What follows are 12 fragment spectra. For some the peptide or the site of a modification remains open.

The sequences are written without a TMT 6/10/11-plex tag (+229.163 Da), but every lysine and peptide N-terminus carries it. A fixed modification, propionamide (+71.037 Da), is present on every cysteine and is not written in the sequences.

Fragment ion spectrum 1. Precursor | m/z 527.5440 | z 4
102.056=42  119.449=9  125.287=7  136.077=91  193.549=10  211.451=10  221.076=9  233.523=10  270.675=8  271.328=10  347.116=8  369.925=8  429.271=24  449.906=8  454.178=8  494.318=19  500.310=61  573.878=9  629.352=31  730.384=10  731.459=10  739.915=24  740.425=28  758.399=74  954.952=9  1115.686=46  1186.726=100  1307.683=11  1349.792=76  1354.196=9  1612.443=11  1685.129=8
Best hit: AAGAEEYAQQEVVKR
Certainty: secure
Alternatives: n/a
Modified residues: only the fixed ones | Elemental formula: C86[13C]8H153N23[15N]2O29 | Monoisotopic mass: 2106.1475 Da | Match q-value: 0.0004
Fragment ions: 102.056 immonium E | 136.077 immonium Y | 429.271 b3 | 494.318 y6++ | 500.310 b4 | 629.352 b5 | 739.915 y10++ | 758.399 b6 | 1115.686 y7 | 1186.726 y8 | 1349.792 y9

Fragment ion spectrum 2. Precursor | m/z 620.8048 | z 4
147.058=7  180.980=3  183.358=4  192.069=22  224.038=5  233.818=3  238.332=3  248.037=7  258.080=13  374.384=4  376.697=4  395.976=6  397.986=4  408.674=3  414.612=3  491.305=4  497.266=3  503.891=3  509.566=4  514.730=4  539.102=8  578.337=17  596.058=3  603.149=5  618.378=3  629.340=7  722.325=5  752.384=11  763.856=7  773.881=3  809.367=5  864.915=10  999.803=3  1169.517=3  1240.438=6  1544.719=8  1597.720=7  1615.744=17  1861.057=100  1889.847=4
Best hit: HLDACETMGNATAICSDK
Certainty: probable
Alternatives: n/a
Modified residues: only the fixed ones | Elemental formula: C96[13C]8H172N26[15N]2O35S3 | Monoisotopic mass: 2479.1911 Da | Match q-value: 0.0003
Fragment ions: 376.697 y4++ | 491.305 y2 | 578.337 y3 | 722.325 b11++ | 752.384 y4 | 763.856 b12-H2O++ | 864.915 b14++ | 1544.719 b12 | 1597.720 b13-H2O | 1615.744 b13

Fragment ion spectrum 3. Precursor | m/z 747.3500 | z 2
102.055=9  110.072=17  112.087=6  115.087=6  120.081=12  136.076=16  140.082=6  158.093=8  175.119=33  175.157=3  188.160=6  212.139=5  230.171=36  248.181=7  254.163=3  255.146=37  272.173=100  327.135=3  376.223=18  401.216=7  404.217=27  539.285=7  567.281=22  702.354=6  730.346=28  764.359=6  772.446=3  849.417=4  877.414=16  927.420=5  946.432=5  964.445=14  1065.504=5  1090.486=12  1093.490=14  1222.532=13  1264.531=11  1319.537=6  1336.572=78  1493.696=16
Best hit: CYYFSEEPR
Certainty: secure
Alternatives: n/a
Modified residues: only the fixed ones | Elemental formula: C65[13C]4H97N14[15N]O20S | Monoisotopic mass: 1492.6860 Da | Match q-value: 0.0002
Fragment ions: 102.055 immonium E | 112.087 immonium R-NH3 | 120.081 immonium F | 136.076 immonium Y | 158.093 y1-NH3 | 175.119 y1 | 230.171 tag ion | 254.163 y2-H2O | 255.146 y2-NH3 | 272.173 y2 | 327.135 int YY | 376.223 a1 | 401.216 y3 | 404.217 b1 | 539.285 a2 | 567.281 b2 | 702.354 a3 | 730.346 b3 | 764.359 y6 | 849.417 a4 | 877.414 b4 | 927.420 y7 | 946.432 b5-H2O | 964.445 b5 | 1090.486 y8 | 1093.490 b6 | 1222.532 b7 | 1493.696 precursor

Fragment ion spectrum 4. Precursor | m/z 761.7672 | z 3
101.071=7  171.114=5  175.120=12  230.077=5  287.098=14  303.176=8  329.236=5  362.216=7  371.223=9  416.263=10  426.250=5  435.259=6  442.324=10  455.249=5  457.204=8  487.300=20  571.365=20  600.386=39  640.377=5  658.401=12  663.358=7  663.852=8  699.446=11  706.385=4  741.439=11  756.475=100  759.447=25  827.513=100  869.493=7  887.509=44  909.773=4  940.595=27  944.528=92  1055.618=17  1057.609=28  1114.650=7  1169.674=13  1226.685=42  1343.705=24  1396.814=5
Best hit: VIESTQGLGNDLAGVLALQR
Certainty: secure
Alternatives: n/a
Modified residues: only the fixed ones | Elemental formula: C96[13C]4H172N27[15N]O32 | Monoisotopic mass: 2282.2797 Da | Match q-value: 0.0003
Fragment ions: 101.071 immonium Q | 171.114 int GL | 175.120 y1 | 230.077 int ND | 287.098 int GND | 303.176 y2 | 329.236 b1 | 416.263 y3 | 442.324 b2 | 487.300 y4 | 571.365 b3 | 600.386 y5 | 640.377 b4-H2O | 658.401 b4 | 699.446 y6 | 741.439 b5-H2O | 756.475 y7 | 759.447 b5 | 827.513 y8 | 869.493 b6-H2O | 887.509 b6 | 940.595 y9 | 944.528 b7 | 1055.618 y10 | 1057.609 b8 | 1114.650 b9 | 1169.674 y11 | 1226.685 y12 | 1343.705 b11 | 1396.814 y14

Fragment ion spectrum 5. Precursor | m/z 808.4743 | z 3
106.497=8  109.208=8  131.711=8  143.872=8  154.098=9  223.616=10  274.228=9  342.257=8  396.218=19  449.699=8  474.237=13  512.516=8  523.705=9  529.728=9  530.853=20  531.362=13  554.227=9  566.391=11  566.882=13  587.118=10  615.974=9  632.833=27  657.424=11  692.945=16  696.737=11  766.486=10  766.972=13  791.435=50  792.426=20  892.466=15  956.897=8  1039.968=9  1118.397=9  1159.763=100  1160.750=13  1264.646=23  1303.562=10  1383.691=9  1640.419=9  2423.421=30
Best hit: KGVLFGVPGAFTPGCSK
Certainty: probable
Alternatives: n/a
Modified residues: only the fixed ones | Elemental formula: C104[13C]12H186N23[15N]3O27S | Monoisotopic mass: 2422.4015 Da | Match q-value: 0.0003
Fragment ions: 396.218 y5++ | 474.237 int PGAFT | 530.853 b6++ | 632.833 y10++ | 657.424 b9++ | 692.945 b10++ | 766.486 b11++ | 791.435 y5 | 892.466 y6 | 1159.763 b7 | 1264.646 y10 | 2423.421 precursor

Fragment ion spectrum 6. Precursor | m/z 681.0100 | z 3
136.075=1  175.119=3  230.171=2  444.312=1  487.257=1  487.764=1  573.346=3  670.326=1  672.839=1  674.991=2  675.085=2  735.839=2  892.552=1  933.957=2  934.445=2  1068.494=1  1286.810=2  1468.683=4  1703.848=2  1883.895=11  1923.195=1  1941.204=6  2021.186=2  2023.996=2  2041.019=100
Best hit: LTEERDGSLNQSSGYR
Certainty: probable
Alternatives: n/a
Modified residues: only the fixed ones | Elemental formula: C81[13C]4H138N25[15N]O32 | Monoisotopic mass: 2040.0075 Da | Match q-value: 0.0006
Fragment ions: 136.075 immonium Y | 175.119 y1 | 230.171 tag ion | 487.257 b6++ | 573.346 b3 | 670.326 y12++ | 933.957 b15++ | 1068.494 y10 | 1468.683 y13 | 1703.848 b14 | 2041.019 precursor

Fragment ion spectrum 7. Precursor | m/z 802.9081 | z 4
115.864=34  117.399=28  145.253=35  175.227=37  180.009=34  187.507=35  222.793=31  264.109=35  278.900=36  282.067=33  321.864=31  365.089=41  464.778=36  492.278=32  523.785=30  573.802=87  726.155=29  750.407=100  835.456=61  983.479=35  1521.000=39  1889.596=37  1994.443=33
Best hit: TGQTDPFLGMMMGLGGGMDFDSKK
Certainty: uncertain
Alternatives: n/a
Fragment ions: 750.407 y10++ | 835.456 y12++

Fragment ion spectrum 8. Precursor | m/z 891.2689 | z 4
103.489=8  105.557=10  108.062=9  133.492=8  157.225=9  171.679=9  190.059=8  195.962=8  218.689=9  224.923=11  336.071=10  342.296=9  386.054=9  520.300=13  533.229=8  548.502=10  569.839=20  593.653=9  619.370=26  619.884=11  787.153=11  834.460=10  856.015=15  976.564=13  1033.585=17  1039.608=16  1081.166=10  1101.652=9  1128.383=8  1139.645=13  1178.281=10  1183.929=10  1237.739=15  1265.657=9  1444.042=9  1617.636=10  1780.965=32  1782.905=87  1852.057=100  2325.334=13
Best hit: NLISPDLGVVFLNVPENLKDPEPNIK
Certainty: uncertain
Alternatives: n/a
Fragment ions: 1039.608 b8 | 1237.739 b10 | 1852.057 y12 | 2325.334 y16

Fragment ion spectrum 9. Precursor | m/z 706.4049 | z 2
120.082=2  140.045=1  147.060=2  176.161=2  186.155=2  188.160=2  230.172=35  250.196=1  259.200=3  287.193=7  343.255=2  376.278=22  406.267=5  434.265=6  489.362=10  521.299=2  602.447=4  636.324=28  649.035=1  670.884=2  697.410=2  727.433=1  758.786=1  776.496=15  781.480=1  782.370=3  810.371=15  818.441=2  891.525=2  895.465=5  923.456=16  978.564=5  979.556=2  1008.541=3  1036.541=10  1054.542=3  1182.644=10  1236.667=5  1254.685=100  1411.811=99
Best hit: GFSDCLLK
Certainty: secure
Alternatives: n/a
Modified residues: only the fixed ones | Elemental formula: C58[13C]8H108N12[15N]2O17S | Monoisotopic mass: 1410.7947 Da | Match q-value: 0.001
Fragment ions: 120.082 immonium F | 230.172 tag ion | 259.200 a1 | 287.193 b1 | 376.278 y1 | 406.267 a2 | 434.265 b2 | 489.362 y2 | 521.299 b3 | 602.447 y3 | 636.324 b4 | 697.410 precursor-H2O++ | 776.496 y4 | 782.370 a5 | 810.371 b5 | 891.525 y5 | 895.465 a6 | 923.456 b6 | 978.564 y6 | 1008.541 a7 | 1036.541 b7 | 1411.811 precursor

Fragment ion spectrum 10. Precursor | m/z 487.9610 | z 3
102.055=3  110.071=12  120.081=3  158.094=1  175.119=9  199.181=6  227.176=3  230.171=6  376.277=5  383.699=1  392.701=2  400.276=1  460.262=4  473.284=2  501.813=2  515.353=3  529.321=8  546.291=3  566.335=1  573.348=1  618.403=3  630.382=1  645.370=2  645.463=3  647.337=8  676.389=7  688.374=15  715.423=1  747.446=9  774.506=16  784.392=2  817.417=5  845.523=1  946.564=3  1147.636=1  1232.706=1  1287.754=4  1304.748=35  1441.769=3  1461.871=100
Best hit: TELDELKR
Certainty: secure
Alternatives: n/a
Modified residues: only the fixed ones | Elemental formula: C58[13C]8H114N14[15N]2O20 | Monoisotopic mass: 1460.8604 Da | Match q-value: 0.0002
Fragment ions: 102.055 immonium E | 158.094 y1-NH3 | 175.119 y1 | 230.171 tag ion | 460.262 b2 | 501.813 y6++ | 515.353 y2-NH3 | 566.335 y7++ | 573.348 b3 | 645.463 y3 | 688.374 b4 | 715.423 int DELK | 774.506 y4 | 817.417 b5 | 1287.754 b7 | 1461.871 precursor

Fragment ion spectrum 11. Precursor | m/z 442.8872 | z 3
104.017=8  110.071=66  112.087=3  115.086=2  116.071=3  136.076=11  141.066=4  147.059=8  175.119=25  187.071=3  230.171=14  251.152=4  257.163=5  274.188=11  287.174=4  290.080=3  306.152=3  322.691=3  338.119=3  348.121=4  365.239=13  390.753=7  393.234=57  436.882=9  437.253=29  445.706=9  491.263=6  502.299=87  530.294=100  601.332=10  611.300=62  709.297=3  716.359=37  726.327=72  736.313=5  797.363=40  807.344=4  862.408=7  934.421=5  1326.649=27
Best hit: YHADCYVR
Certainty: secure
Alternatives: n/a
Modified residues: only the fixed ones | Elemental formula: C56[13C]4H88N15[15N]O16S | Monoisotopic mass: 1325.6389 Da | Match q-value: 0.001
Fragment ions: 110.071 immonium H | 112.087 immonium R-NH3 | 136.076 immonium Y | 175.119 y1 | 187.071 int AD | 230.171 tag ion | 257.163 y2-NH3 | 274.188 y2 | 290.080 int DC | 306.152 y4++ | 338.119 int CY | 365.239 a1 | 393.234 b1 | 436.882 precursor-H2O+++ | 437.253 y3 | 445.706 b5++ | 502.299 a2 | 530.294 b2 | 601.332 b3 | 611.300 y4 | 709.297 y5-NH3 | 716.359 b4 | 726.327 y5 | 797.363 y6 | 934.421 y7 | 1326.649 precursor

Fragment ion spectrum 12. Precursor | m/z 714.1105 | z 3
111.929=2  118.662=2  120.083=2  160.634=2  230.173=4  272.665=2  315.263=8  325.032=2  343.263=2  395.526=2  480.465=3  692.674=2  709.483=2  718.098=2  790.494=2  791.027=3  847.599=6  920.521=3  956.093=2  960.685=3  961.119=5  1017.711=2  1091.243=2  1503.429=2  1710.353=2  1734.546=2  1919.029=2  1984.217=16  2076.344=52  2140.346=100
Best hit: IM[+15.9949]APVYFILGGKK
Certainty: uncertain
Alternatives: n/a
Fragment ions: 120.083 immonium F | 315.263 a1 | 790.494 y10++ | 920.521 b6

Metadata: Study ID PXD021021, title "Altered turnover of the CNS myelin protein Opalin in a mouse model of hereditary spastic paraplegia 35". Derived from Mus musculus. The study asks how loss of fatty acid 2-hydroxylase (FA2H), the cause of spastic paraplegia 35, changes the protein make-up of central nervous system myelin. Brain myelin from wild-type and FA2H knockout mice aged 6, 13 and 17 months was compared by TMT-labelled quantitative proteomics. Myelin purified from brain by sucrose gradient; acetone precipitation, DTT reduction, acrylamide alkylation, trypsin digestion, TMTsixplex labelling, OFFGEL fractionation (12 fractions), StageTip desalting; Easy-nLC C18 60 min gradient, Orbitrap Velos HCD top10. Proteolytic enzyme: trypsin. Run on LTQ Orbitrap Velos. The software merged each recognised isotope cluster into one peak at charge 1.